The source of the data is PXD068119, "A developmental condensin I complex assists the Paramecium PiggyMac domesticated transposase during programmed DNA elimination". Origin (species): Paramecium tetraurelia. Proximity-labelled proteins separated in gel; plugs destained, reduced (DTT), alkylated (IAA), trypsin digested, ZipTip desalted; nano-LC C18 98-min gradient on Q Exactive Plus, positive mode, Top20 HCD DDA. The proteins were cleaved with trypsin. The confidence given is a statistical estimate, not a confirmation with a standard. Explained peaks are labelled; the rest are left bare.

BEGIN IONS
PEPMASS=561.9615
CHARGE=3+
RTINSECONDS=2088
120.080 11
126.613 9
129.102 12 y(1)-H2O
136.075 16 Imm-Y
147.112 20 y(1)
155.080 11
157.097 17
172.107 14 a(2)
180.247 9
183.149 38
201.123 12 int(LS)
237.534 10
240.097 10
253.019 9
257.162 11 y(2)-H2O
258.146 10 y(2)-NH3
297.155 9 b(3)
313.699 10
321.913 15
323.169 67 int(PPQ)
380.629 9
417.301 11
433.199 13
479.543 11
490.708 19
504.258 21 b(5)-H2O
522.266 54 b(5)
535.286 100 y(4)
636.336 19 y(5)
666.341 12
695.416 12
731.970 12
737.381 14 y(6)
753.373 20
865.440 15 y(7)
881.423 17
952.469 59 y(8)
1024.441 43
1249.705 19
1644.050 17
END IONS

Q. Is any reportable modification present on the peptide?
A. No, none.

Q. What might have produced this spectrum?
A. {"QAPPQPLSQTTPYQK": "very high, 99%"}

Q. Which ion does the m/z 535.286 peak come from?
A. m/z 535.286 is assigned as y(4), that is, the last 4 residues (PYQK), charge 1+.